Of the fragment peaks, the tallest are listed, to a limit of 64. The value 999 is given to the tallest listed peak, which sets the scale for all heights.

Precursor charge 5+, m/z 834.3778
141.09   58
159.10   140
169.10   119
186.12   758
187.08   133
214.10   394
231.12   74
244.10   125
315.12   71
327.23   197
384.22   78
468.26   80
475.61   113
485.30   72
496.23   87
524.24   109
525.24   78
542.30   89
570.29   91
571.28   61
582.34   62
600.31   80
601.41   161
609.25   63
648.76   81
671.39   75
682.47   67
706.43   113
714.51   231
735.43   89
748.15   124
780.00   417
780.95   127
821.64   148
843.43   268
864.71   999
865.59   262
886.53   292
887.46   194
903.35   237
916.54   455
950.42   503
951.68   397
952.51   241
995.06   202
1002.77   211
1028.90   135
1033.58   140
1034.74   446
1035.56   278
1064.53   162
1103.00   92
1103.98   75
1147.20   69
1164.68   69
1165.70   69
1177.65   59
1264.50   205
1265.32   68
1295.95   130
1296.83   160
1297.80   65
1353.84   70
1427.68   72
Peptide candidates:
#1 NVLGWQDANSTEFDPTTSHPVVVDMPEHNPGQM[+15.9949]GGTMR | about even, 60%
#2 NVLGWQDANSTEFDPTTSHPVVVDMPEHNPGQMGGTM[+15.9949]R | less likely, 25%
The fragments leave the site open.
Source protein: CTP synthase 1 (CTPS1, P17812)
Fragment assignments (best match): 159.10 imm W, 186.12 a_2, 214.10 b_2, 327.23 b_3, 384.22 b_4, 542.30 a_5, 570.29 b_5, 601.41 y_11^2+, 714.51 y_13^2+, 780.00 y_14^2+, 864.71 y_24^3+, 950.42 y_9, 951.68 y_26^3+, 995.06 y_27^3+, 1034.74 y_19^2+, 1064.53 y_10, 1103.00 y_20^2+, 1295.95 y_24^2+, 1353.84 y_25^2+, 1427.68 y_13

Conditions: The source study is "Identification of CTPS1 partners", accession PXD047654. The analysed material came from Homo sapiens. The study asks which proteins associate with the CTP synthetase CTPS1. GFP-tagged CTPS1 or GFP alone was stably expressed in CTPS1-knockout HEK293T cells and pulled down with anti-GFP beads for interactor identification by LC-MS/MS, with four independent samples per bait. Experimental condition: strain: HEK293T; material: cells; extract: GFP-Trap immunoprecipitate, on-bead tryptic digest. The proteins underwent trypsin digestion. Spectra from Orbitrap Fusion, fragmentation method HCD. Low-resolution MS/MS; allow 0.5 m/z on fragment masses.